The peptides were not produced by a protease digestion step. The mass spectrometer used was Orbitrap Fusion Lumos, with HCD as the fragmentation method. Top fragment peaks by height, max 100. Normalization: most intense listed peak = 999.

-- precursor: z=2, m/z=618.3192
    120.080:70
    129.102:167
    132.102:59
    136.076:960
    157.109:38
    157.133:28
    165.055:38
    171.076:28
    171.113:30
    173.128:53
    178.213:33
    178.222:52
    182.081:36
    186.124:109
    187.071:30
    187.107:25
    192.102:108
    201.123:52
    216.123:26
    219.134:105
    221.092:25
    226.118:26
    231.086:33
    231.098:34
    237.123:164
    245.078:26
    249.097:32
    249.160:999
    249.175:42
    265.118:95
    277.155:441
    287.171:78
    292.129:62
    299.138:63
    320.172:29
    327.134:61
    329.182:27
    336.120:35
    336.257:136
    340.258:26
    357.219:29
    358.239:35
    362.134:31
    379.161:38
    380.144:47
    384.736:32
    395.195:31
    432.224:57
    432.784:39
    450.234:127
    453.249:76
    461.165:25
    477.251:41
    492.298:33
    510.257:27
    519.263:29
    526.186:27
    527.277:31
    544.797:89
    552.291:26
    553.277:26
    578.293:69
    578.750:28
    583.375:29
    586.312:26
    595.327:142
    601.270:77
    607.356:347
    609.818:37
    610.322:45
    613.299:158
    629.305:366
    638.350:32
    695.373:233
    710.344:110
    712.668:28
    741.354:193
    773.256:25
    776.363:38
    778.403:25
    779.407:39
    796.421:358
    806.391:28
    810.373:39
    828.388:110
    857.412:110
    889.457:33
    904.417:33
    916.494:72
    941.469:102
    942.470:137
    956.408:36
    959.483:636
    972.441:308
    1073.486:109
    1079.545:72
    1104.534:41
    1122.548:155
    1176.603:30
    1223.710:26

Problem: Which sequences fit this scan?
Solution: IYYTGKYQSL
Match probability: 0.99
Lower-ranked matches: n/a

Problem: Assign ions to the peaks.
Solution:
- 249.160: a2
- 136.076: Y immonium
- 959.483: y8
- 277.155: b2
- 796.421: y7
- 695.373: y6
- 237.123: int(YT-CO)
- 1122.548: y9
- 450.234: int(YTGK)
- 186.124: int(GK)
- 219.134: y2
- 941.469: y8-H2O
- 265.118: int(YT)
- 287.171: int(TGK)
- 299.138: int(YY-CO)
- 292.129: int(YQ)
- 327.134: int(YY)
- 132.102: y1
- 201.123: y2-H2O
- 1104.534: b9
- 379.161: int(YQS)
- 638.350: y5
- 510.257: y4
- 329.182: y3-H2O
- 778.403: y7-H2O